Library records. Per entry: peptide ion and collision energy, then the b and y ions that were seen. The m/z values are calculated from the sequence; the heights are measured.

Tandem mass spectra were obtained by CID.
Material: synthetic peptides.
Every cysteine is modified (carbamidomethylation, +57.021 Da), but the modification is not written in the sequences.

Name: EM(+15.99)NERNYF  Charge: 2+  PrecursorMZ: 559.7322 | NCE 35
> 166.086 | 281 <y1>
> 277.085 | 109 <b2>
> 329.150 | 250 <y2>
> 364.672 | 31 <y5++>
> 391.128 | 31 <b3>
> 395.661 | 78 <b6++>
> 443.193 | 62 <y3>
> 477.193 | 999 <b7++>
> 495.211 | 31 <y7++>
> 520.171 | 203 <b4>
> 599.294 | 297 <y4>
> 676.272 | 62 <b5>
> 728.336 | 94 <y5>
> 790.315 | 94 <b6>
> 842.379 | 219 <y6>
> 953.378 | 172 <b7>

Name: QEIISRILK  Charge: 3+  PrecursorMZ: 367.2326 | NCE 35
> 147.113 | 111 <y1>
> 308.711 | 999 <y5++>
> 421.795 | 611 <y7++>
> 477.293 | 278 <b8++>
> 486.316 | 55 <y8++>

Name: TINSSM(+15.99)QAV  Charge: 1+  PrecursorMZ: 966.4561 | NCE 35
> 416.214 | 10 <b4>
> 464.217 | 125 <y4>
> 503.246 | 31 <b5>
> 551.249 | 83 <y5>
> 638.281 | 94 <y6>
> 650.281 | 104 <b6>
> 752.324 | 603 <y7>
> 778.340 | 354 <b7>
> 849.377 | 999 <b8>

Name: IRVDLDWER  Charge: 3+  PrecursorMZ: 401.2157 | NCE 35
> 175.119 | 40 <y1>
> 242.648 | 40 <b4++>
> 245.624 | 290 <y3++>
> 270.192 | 50 <b2>
> 299.190 | 120 <b5++>
> 303.138 | 230 <y4++>
> 304.162 | 220 <y2>
> 356.703 | 999 <b6++>
> 359.680 | 50 <y5++>
> 369.261 | 10 <b3>
> 449.743 | 160 <b7++>
> 466.727 | 30 <y7++>
> 484.288 | 110 <b4>
> 490.241 | 539 <y3>
> 514.264 | 40 <b8++>
> 544.778 | 30 <y8++>
> 597.372 | 160 <b5>
> 605.268 | 170 <y4>
> 712.399 | 190 <b6>

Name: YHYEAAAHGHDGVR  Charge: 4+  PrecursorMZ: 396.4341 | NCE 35
> 166.108 | 40 <y3++>
> 175.119 | 40 <y1>
> 195.103 | 20 <y5+++>
> 223.622 | 60 <y4++>
> 259.797 | 220 <y7+++>
> 274.187 | 60 <y2>
> 283.476 | 170 <y8+++>
> 292.151 | 30 <y5++>
> 297.121 | 40 <b4++>
> 301.130 | 609 <b2>
> 307.155 | 120 <y9+++>
> 315.140 | 10 <b8+++>
> 320.662 | 170 <y6++>
> 331.209 | 509 <y3>
> 332.640 | 110 <b5++>
> 368.158 | 200 <b6++>
> 373.848 | 40 <y11+++>
> 379.834 | 240 <b10+++>
> 389.191 | 599 <y7++>
> 418.176 | 160 <b11+++>
> 424.710 | 350 <y8++>
> 428.202 | 879 <y12+++>
> 437.183 | 60 <b12+++>
> 446.236 | 130 <y4>
> 460.228 | 430 <y9++>
> 464.193 | 90 <b3>
> 472.206 | 80 <b8++>
> 473.889 | 539 <y13+++>
> 495.747 | 999 <y10++>
> 500.717 | 40 <b9++>
> 560.268 | 170 <y11++>
> 569.247 | 80 <b10++>
> 583.295 | 20 <y5>
> 593.235 | 170 <b4>
> 640.316 | 100 <y6>
> 641.800 | 50 <y12++>
> 664.273 | 160 <b5>
> 735.310 | 100 <b6>
> 806.347 | 20 <b7>

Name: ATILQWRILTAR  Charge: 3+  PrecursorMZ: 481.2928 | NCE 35
> 173.092 | 50 <b2>
> 286.176 | 30 <b3>
> 347.204 | 50 <y3>
> 365.240 | 50 <y6++>
> 399.260 | 50 <b4>
> 435.253 | 150 <b7++>
> 458.280 | 170 <y7++>
> 460.288 | 90 <y4>
> 491.795 | 50 <b8++>
> 522.309 | 210 <y8++>
> 527.319 | 30 <b5>
> 548.337 | 30 <b9++>
> 573.372 | 90 <y5>
> 578.851 | 390 <y9++>
> 598.861 | 10 <b10++>
> 635.393 | 999 <y10++>
> 685.917 | 20 <y11++>
> 869.499 | 10 <b7>